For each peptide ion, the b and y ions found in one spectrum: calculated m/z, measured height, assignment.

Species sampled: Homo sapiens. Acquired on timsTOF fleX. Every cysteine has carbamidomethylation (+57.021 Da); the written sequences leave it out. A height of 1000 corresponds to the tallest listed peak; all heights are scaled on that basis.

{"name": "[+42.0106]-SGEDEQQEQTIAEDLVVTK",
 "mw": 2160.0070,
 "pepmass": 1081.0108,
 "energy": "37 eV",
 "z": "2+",
 "mz_values": [248.160, 316.114, 347.229, 446.297, 559.381, 560.183, 674.408, 688.242, 803.451, 816.301, 874.488, 945.343, 987.572, 1073.402, 1088.620, 1174.449, 1216.678, 1287.534, 1345.721, 1358.571, 1473.780, 1487.613, 1601.838],
 "intensity_values": [974, 669, 669, 530, 678, 1000, 487, 513, 548, 443, 600, 609, 443, 191, 183, 87, 409, 487, 96, 165, 348, 78, 617],
 "ion": ["y2", "b3", "y3", "y4", "y5", "b5", "y6", "b6", "y7", "b7", "y8", "b8", "y9", "b9", "y10", "b10", "y11", "b11", "y12", "b12", "y13", "b13", "y14"]}

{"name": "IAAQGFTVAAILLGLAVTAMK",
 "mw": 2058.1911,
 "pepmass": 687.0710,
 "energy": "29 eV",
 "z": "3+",
 "mz_values": [441.246, 549.307, 588.314, 620.344, 733.428, 790.449, 859.467, 903.533, 930.504, 973.561, 1016.617, 1043.588, 1156.672],
 "intensity_values": [314, 343, 66, 649, 1000, 693, 453, 409, 153, 518, 540, 474, 372],
 "ion": ["b5", "y5", "b6", "y6", "y7", "y8", "b9", "y9", "b10", "y20²⁺", "y10", "b11", "b12"]}

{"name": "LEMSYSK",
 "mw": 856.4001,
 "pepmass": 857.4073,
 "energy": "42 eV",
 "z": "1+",
 "mz_values": [374.174, 397.208, 484.240, 615.281, 711.302],
 "intensity_values": [728, 1000, 98, 261, 467],
 "ion": ["b3", "y3", "y4", "y5", "b6"]}

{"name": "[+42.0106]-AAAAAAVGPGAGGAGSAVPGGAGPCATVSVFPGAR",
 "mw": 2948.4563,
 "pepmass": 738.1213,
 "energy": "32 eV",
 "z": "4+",
 "mz_values": [256.129, 327.166, 398.203, 400.230, 467.261, 469.241, 547.299, 568.309, 625.330, 631.322, 646.367, 659.832, 695.351, 733.399, 779.405, 800.899, 832.468, 850.433, 850.442, 929.467, 933.515, 1004.552, 1164.583, 1261.636, 1318.657, 1349.681, 1600.790],
 "intensity_values": [423, 248, 474, 286, 372, 457, 278, 466, 419, 436, 560, 355, 252, 701, 239, 1000, 273, 380, 385, 346, 158, 286, 90, 218, 167, 167, 85],
 "ion": ["b3", "b4", "b5", "y4", "y9²⁺", "b6", "y5", "b7", "b8", "y12²⁺", "y6", "y13²⁺", "y14²⁺", "y7", "b10", "y17²⁺", "y8", "y18²⁺", "b11", "y20²⁺", "y9", "y10", "y11", "y12", "y13", "b18", "y17"]}

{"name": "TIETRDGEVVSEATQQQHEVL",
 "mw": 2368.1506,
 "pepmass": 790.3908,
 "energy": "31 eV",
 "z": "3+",
 "mz_values": [215.139, 451.714, 497.272, 501.249, 550.783, 594.299, 601.330, 625.330, 635.307, 658.820, 684.841, 694.339, 744.862, 753.389, 773.379, 808.892, 872.921, 881.448, 902.421, 936.950, 982.495, 1001.490, 1005.480, 1013.495, 1053.532, 1070.001, 1078.017, 1100.558, 1119.535, 1182.575, 1187.590, 1269.607, 1316.633, 1387.670],
 "intensity_values": [723, 729, 358, 865, 885, 459, 426, 514, 324, 831, 709, 588, 959, 602, 324, 324, 1000, 439, 581, 419, 263, 399, 162, 344, 338, 567, 419, 500, 683, 149, 223, 68, 419, 61],
 "ion": ["b2", "b8²⁺", "y4", "b9²⁺", "b10²⁺", "b11²⁺", "b5", "y5", "y11²⁺", "b12²⁺", "y12²⁺", "b13²⁺", "b14²⁺", "y6", "b7", "b15²⁺", "b16²⁺", "y7", "b8", "b17²⁺", "y8", "b9", "b18²⁺", "y18²⁺", "y9", "b19²⁺", "y19²⁺", "b10", "b20²⁺", "y10", "b11", "y11", "b12", "b13"]}

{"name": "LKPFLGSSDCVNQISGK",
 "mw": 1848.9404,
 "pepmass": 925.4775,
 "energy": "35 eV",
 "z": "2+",
 "mz_values": [656.413, 945.504, 1251.563, 1364.647, 1608.769],
 "intensity_values": [1000, 696, 362, 652, 145],
 "ion": ["b6", "b9", "y12", "y13", "y15"]}

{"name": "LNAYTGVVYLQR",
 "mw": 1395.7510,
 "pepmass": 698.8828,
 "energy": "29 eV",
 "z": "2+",
 "mz_values": [228.134, 299.171, 303.178, 416.262, 462.235, 563.282, 579.325, 620.304, 678.393, 719.372, 777.462, 818.441, 834.483, 935.531, 981.504, 1094.588, 1098.594, 1169.631, 1283.674],
 "intensity_values": [464, 898, 478, 529, 710, 558, 152, 630, 529, 486, 246, 645, 1000, 761, 181, 304, 870, 268, 362],
 "ion": ["b2", "b3", "y2", "y3", "b4", "b5", "y4", "b6", "y5", "b7", "y6", "b8", "y7", "y8", "b9", "b10", "y9", "y10", "y11"]}

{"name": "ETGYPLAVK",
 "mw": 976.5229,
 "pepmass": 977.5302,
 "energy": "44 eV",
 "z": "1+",
 "mz_values": [527.355, 661.319, 690.419, 732.356, 747.440, 831.425, 848.488],
 "intensity_values": [339, 807, 968, 807, 1000, 306, 742],
 "ion": ["y5", "b6", "y6", "b7", "y7", "b8", "y8"]}

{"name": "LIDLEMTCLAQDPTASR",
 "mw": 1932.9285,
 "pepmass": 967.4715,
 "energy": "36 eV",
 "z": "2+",
 "mz_values": [262.151, 333.188, 531.289, 584.329, 646.315, 715.370, 774.374, 816.417, 845.411, 958.495, 976.448, 1089.532, 1118.526, 1160.569, 1219.574, 1288.628],
 "intensity_values": [438, 521, 917, 595, 967, 413, 512, 496, 521, 339, 240, 1000, 471, 529, 174, 512],
 "ion": ["y2", "y3", "y5", "b5", "y6", "b6", "y7", "b7", "y8", "y9", "b8", "b9", "y10", "b10", "y11", "b11"]}